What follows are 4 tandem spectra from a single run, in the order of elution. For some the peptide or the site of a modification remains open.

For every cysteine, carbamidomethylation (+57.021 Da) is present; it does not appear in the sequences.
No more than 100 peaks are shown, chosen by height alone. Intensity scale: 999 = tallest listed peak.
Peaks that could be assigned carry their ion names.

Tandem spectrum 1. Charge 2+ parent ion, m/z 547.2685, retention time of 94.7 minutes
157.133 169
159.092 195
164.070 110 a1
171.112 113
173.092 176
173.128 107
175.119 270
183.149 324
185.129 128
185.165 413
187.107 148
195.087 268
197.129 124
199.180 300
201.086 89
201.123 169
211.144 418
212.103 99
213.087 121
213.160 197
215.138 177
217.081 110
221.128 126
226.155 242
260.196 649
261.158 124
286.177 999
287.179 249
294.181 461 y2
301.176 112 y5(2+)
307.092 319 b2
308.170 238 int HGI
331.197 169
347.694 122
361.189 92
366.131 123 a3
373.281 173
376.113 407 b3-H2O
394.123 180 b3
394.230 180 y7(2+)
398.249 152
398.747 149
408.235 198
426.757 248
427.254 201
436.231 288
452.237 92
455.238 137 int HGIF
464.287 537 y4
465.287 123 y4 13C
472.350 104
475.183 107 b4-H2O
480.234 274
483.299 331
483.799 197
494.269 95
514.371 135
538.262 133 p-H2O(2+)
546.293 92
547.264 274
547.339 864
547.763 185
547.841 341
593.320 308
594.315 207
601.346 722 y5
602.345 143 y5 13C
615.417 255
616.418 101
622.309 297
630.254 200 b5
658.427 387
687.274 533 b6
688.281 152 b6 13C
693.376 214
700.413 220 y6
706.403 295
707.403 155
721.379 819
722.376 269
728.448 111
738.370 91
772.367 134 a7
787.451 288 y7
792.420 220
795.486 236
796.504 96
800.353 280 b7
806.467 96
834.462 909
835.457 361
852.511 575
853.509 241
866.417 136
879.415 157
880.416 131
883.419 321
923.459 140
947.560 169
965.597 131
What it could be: {"(+27.99)-YDSVHGIFK": "85%"}
Precursor mass error: -1.4 ppm; Intensity explained: 24%; Backbone bonds with an ion: 6 of 8

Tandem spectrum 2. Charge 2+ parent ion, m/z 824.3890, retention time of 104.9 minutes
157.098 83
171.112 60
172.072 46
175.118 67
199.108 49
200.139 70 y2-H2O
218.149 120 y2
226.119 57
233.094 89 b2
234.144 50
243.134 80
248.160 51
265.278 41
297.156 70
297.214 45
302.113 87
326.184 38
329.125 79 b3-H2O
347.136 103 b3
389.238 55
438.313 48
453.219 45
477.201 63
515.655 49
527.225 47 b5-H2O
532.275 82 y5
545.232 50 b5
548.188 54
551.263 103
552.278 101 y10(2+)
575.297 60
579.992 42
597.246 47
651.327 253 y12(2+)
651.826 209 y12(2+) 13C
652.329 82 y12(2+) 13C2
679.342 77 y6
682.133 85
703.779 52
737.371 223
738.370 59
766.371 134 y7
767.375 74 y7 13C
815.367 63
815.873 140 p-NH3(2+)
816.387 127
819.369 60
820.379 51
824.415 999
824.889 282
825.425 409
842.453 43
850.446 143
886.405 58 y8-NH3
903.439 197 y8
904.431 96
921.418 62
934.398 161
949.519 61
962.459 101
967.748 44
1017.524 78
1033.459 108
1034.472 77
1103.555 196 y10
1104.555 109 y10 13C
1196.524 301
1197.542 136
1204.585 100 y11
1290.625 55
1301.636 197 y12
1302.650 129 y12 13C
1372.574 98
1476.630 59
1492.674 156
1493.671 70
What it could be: {"(+27.99)-FGNPTSLHSFGQEAK": "80%"}

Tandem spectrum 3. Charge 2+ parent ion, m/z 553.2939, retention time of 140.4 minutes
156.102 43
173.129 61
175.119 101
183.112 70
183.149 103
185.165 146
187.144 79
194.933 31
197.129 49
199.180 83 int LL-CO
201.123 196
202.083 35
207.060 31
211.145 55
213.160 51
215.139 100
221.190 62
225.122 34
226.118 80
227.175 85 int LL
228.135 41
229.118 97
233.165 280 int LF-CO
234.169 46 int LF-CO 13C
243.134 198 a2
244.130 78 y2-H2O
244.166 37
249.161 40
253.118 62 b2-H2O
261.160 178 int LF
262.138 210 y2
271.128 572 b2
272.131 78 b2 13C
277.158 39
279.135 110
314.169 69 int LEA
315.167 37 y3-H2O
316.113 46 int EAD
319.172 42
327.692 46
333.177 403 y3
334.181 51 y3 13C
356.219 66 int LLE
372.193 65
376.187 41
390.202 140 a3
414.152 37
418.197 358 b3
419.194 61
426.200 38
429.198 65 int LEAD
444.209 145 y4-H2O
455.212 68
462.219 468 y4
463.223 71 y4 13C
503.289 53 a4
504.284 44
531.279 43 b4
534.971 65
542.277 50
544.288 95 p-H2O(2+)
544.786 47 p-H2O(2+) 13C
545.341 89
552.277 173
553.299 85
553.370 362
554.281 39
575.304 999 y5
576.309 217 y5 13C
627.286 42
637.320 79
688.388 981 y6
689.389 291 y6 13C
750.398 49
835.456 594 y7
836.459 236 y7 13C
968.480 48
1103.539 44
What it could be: {"(+27.99)-ELFLLEADK": "90%"}
Precursor mass error: +2.7 ppm; Intensity explained: 69%; Backbone bonds with an ion: 6 of 8

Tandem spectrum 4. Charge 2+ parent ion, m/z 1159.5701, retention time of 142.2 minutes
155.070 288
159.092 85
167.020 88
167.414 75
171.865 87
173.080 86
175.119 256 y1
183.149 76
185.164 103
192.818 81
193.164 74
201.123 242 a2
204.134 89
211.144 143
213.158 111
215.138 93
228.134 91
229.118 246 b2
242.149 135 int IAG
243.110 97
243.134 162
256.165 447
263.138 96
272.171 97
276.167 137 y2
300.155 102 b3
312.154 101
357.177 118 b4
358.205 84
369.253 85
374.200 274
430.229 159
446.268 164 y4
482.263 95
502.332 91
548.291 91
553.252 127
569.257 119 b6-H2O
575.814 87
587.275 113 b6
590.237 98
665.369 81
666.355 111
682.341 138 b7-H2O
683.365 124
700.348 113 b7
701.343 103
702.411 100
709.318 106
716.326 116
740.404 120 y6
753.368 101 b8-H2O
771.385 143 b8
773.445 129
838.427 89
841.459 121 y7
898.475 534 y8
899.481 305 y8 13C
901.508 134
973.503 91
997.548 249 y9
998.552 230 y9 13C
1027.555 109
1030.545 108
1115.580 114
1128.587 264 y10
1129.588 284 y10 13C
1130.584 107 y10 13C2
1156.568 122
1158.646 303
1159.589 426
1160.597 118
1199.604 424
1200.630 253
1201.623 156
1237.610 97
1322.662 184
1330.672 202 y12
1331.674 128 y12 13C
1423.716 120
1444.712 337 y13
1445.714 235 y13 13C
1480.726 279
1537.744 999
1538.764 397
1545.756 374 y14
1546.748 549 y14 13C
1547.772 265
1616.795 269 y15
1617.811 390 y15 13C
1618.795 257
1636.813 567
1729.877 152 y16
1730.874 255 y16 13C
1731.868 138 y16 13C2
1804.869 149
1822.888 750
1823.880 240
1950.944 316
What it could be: {"DIAGTELATNMAMVGTFFGITR picked at isotope +2": "99%"}
Intensity explained: 39%; Backbone bonds with an ion: 16 of 21

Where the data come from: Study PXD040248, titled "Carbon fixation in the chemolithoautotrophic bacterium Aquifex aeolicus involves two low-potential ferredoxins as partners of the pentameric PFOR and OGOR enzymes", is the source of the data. organism=Aquifex aeolicus. The proteins were cleaved with trypsin. Which instrument and fragmentation? Q Exactive and HCD.